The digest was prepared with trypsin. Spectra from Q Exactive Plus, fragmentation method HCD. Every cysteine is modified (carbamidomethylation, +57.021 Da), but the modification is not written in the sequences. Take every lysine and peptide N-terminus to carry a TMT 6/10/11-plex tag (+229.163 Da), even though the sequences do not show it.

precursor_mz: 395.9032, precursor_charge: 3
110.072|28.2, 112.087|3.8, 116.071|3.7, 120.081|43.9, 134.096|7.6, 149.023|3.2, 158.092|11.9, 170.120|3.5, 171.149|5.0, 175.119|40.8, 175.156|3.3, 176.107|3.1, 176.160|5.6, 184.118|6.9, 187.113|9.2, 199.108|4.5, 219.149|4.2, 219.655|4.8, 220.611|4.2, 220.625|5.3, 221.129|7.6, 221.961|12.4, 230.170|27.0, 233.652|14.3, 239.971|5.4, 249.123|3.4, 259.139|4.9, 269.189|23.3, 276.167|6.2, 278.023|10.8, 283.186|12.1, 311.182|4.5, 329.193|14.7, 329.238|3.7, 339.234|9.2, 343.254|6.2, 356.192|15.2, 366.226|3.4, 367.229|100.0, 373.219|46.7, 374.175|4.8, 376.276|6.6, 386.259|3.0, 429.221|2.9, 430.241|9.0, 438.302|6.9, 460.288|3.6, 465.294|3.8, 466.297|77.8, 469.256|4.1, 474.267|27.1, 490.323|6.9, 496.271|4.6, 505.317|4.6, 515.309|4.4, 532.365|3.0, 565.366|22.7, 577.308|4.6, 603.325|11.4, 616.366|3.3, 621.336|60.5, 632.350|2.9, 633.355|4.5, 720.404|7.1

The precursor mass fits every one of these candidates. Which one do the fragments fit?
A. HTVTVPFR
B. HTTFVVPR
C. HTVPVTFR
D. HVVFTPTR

D, namely HVVFTPTR.

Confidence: 99%
Fragment ions: 367.23 = b(1); 466.30 = b(2); 621.34 = y(5); 373.22 = y(3); 120.08 = F immonium; 175.12 = y(1); 110.07 = H immonium; 474.27 = y(4); 230.17 = tag ion; 565.37 = b(3); 356.19 = y(3)-NH3; 233.65 = b(2)^2; 283.19 = b(3)^2; 158.09 = y(1)-NH3; 603.33 = y(5)-H2O; 339.23 = a(1); 187.11 = y(3)^2; 221.13 = int(FT-CO); 720.40 = y(6); 438.30 = a(2); 184.12 = b(1)^2; 276.17 = y(2); 259.14 = y(2)-NH3; 199.11 = int(TP); 112.09 = R-NH3 immonium; 249.12 = int(FT)